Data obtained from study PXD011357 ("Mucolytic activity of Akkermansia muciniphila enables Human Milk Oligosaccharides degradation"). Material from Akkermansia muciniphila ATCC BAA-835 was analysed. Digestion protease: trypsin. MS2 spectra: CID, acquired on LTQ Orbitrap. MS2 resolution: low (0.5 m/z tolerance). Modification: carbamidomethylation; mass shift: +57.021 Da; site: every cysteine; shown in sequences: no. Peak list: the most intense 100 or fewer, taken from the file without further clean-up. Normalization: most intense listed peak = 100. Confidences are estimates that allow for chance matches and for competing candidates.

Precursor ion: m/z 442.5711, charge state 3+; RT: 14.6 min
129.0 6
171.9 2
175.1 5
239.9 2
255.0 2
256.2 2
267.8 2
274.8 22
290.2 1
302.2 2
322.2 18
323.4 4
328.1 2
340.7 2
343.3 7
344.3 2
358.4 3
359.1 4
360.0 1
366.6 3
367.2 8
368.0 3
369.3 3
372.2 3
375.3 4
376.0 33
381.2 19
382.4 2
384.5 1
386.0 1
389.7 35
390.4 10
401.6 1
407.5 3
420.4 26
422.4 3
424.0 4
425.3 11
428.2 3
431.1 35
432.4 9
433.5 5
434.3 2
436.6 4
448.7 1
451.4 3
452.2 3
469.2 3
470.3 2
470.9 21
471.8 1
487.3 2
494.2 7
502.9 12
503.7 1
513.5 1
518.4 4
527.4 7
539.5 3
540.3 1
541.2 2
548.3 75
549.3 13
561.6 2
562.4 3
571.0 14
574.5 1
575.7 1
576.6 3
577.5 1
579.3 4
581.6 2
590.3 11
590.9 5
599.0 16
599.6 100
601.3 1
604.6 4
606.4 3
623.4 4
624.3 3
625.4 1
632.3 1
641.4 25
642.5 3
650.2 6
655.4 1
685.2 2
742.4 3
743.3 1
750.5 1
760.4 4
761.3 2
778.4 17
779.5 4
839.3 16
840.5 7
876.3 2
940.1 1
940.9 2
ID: KGSITPGHPEFR
Estimated confidence: 99%
Chemical formula: C59H92N18O17
Monoisotopic mass: 1324.6888 Da
Precursor mass error: +2.0 ppm
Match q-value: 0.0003
From protein: Transketolase (Amuc_0530, B2UNZ8)
Residues: 105-116
Taxon: Akkermansia muciniphila
Neutral mass: 1324.691 Da
Residues whose order the peaks leave open: P9-E10
Fragment ions: 175.1 -> y1, 274.8 -> y4++ or y7-H2O+++, 322.2 -> y2, 389.7 -> b8++, 420.4 -> y7++, 470.9 -> y8++, 487.3 -> b5, 502.9 -> b10++, 527.4 -> y9++, 548.3 -> y4, 549.3 -> y4 13C, 571.0 -> y10++, 590.3 -> y11-H2O++, 599.6 -> y11++, 623.4 -> b7-H2O, 641.4 -> b7, 642.5 -> b7 13C, 742.4 -> y6, 743.3 -> y6 13C, 778.4 -> b8, 779.5 -> b8 13C, 839.3 -> y7